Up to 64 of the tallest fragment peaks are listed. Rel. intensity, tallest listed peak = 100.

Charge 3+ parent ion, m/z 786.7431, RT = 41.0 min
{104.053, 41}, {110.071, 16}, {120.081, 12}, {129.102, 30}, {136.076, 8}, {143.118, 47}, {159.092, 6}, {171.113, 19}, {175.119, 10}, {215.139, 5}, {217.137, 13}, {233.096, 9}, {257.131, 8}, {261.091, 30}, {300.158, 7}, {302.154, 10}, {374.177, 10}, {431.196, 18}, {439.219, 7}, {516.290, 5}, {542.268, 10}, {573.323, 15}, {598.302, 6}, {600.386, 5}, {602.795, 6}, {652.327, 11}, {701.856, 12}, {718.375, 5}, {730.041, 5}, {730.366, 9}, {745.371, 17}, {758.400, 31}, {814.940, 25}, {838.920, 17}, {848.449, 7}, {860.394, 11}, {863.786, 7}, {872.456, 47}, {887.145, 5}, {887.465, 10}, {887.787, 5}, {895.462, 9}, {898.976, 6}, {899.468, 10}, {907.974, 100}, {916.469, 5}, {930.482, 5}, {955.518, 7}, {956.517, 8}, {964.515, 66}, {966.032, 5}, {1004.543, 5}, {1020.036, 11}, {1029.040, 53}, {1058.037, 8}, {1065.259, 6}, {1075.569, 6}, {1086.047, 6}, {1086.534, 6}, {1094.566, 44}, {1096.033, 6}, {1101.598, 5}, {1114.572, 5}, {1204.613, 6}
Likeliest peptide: GIMELADILVVTKDDGDNRQR
Probability: 0.99
PTMs: none | Elemental formula: C98H168N30O35S | Matched intensity: 71% | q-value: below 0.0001 | Protein's organism: Akkermansia muciniphila
What each peak is:
immonium M	104.053
a2	143.118
b2	171.113
y1	175.119
internal-ME-CO	233.096
internal-ME	261.091
internal-LAD	300.158
b3	302.154
internal-IME	374.177
b4	431.196
y4	573.323
y11(2+)	652.327
y12(2+)	701.856
y19(3+)	730.041
y6	745.371
y13(2+)	758.400
y14(2+)	814.940
y7	860.394
y15(2+)	872.456
y16-H2O(2+)	898.976
y16-NH3(2+)	899.468
y16(2+)	907.974
y17-H2O(2+)	955.518
b9	956.517
y17(2+)	964.515
y18-H2O(2+)	1020.036
y18(2+)	1029.040
y19-NH3(2+)	1086.047
y19(2+)	1094.566

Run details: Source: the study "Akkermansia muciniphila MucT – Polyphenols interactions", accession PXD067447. In terms of species, the sample is from Akkermansia muciniphila ATCC BAA-835. Experimental condition: strain: MucT (ATCC BAA-835); material: cells; medium: basal medium; treatment: vehicle control; time: 21 h. The enzyme used for digestion was trypsin. Fragmentation was carried out by HCD, with Orbitrap Exploris 480 as the instrument.